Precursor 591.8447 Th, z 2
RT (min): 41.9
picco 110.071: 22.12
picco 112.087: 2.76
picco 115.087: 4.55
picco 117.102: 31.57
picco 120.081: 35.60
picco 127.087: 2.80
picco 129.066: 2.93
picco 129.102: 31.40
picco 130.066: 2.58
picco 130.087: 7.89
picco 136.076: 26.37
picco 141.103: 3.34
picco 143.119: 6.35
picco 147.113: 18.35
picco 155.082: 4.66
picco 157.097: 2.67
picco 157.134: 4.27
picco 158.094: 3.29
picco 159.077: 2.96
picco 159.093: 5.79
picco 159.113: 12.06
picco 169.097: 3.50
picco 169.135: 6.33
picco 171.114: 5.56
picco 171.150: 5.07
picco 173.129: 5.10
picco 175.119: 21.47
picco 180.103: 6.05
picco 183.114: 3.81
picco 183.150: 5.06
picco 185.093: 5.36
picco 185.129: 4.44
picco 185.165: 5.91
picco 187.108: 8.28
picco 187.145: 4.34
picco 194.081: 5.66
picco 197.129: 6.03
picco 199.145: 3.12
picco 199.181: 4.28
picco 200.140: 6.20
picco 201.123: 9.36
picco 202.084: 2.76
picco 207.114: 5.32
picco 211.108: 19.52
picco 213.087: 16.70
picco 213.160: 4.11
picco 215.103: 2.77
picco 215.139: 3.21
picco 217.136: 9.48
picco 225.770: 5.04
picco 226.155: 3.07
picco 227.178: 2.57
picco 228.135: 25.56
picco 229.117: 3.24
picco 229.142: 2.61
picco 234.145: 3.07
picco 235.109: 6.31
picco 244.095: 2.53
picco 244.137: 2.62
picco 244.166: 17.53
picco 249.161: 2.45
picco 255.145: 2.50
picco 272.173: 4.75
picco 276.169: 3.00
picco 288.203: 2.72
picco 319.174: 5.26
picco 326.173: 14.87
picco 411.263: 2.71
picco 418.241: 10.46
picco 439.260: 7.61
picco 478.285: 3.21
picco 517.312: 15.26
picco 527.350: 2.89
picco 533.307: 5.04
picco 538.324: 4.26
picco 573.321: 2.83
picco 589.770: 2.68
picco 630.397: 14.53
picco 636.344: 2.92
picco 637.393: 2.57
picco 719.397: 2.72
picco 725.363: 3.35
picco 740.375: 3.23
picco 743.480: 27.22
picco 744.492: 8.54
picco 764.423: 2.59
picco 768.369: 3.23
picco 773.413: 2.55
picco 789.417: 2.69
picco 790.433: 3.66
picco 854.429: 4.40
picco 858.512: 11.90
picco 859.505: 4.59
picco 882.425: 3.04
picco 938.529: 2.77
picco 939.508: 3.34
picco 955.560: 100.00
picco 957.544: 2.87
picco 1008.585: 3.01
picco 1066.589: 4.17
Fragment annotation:
y1 +R: 175.119
y3 +GS: 319.174
y4 +V: 418.241
y5 +V: 517.312
y6 +L: 630.397
y7 +L: 743.480
y8 +D: 858.512
y9 +P: 955.560
y9^2: 478.285
b2 +VQ: 228.135
b10: 1008.585
y1-17: 158.094
y9-17: 938.529
y10-17: 1066.589
y10-18^2: 533.307
b2-17: 211.108
a2: 200.140
internal PDL: 326.173
internal PDLL: 439.260
internal PDLLV: 538.324
internal PDLLVV: 637.393
imm R-17: 112.087
Matches:
  VQPDLLVVGSR, probability 99%
Modifications: none
Mass error: -1.7 ppm
Bonds covered: 8 of 10
Order taken from the database: V1-Q2, G9-S10

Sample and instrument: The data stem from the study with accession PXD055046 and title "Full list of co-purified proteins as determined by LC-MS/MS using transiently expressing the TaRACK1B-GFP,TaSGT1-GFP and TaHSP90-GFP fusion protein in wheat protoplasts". The analysed material came from Triticum aestivum. Protoplasts harvested 16 h after transfection, lysed, immunoprecipitated on beads, glycine elution; SDS lysis, overnight trypsin digestion, C18 desalting; nanoLC (Easy nLC) Q Exactive LC-MS/MS, data-dependent acquisition. The proteins underwent trypsin digestion. Which fragmentation method? HCD.